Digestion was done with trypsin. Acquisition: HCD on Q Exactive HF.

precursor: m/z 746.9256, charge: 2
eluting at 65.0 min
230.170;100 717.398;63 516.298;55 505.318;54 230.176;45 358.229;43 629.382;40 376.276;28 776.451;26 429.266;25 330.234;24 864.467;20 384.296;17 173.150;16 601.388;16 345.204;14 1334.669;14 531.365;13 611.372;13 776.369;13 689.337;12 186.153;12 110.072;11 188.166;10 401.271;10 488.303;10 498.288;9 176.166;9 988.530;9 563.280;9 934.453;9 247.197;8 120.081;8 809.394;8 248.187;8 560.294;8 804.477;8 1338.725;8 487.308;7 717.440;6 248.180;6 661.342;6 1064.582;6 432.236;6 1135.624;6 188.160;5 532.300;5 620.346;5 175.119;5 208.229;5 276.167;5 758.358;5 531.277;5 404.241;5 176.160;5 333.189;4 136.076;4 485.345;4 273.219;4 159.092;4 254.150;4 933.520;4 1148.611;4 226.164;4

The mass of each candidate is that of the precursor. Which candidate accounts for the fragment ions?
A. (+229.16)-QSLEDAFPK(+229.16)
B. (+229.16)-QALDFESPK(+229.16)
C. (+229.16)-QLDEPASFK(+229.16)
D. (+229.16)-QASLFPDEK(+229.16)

It's D: (+229.16)-QASLFPDEK(+229.16). Matches (b and y ions) = 3 for A, 6 for B, 3 for C and 13 for D.

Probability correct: 99%
Assigned peaks:
230.170 cleaved tag
717.398 y4
516.298 b3
505.318 y2
358.229 b1
629.382 b4
376.276 y1
776.451 b5
429.266 b2
330.234 a1
864.467 y5
601.388 a4
611.372 b4-H2O
401.271 a2
488.303 a3
498.288 b3-H2O
988.530 b7
120.081 F immonium
487.308 y2-H2O
1064.582 y7
1135.624 y8
620.346 y3